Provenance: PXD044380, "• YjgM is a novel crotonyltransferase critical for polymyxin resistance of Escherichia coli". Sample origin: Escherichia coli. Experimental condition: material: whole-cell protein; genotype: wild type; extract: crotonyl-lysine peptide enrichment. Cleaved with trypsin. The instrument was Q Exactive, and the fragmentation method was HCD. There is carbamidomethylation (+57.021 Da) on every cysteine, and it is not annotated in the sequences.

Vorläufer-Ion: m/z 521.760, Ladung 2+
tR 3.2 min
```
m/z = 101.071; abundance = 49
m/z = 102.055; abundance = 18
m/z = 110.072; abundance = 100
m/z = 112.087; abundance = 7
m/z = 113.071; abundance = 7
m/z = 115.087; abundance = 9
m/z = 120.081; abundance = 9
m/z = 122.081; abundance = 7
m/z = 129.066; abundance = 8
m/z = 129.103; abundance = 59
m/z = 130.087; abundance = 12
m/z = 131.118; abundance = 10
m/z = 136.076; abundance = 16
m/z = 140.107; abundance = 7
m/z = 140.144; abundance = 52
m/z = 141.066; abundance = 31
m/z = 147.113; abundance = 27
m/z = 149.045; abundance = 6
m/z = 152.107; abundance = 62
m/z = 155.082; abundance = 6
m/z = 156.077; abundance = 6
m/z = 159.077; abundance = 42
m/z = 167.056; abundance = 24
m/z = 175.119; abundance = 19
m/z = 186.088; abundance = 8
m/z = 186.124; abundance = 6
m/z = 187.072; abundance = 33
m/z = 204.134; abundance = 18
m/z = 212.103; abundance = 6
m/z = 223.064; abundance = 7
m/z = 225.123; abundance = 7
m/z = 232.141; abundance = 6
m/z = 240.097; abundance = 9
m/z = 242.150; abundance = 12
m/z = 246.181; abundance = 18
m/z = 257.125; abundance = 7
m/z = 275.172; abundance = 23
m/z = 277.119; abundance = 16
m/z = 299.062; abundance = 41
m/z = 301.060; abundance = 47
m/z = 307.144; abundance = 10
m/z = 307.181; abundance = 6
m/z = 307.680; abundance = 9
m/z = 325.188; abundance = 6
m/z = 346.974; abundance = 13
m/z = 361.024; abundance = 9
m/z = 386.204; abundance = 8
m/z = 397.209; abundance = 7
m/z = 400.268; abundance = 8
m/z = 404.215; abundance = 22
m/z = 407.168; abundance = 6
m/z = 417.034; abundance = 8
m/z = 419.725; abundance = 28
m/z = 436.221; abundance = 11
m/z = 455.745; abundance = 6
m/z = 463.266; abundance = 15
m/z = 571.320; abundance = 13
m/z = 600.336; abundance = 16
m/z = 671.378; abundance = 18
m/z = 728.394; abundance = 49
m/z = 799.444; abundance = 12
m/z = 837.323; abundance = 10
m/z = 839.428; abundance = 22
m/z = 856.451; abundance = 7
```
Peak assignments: 101.071 (imm(Q)); 102.055 (imm(E)); 129.103 (y1-H2O); 130.087 (y1-NH3); 147.113 (y1); 159.077 (a2); 186.124 (y2-H2O); 187.072 (b2); 204.134 (y2); 257.125 (internal QGA); 275.172 (y3); 325.188 (internal GAK(+68.03)); 386.204 (y4-H2O); 397.209 (internal AK(+68.03)E); 404.215 (y4); 419.725 (y8-H2O²⁺); 600.336 (y5); 671.378 (y6); 728.394 (y7); 839.428 (y8-NH3); 856.451 (y8)
Sequence: GEQGAK(+68.03)EAGK
Match probability: 0.99
Formula: C43H71N13O17
Monoisotopic mass: 1041.5091 Da
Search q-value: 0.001
Source protein: Ribosome-binding ATPase YchF (ychF, P0ABU3)
Species: Escherichia coli
Observed mass: 1041.505 Da
Order not fixed by the main ion series: G1-E2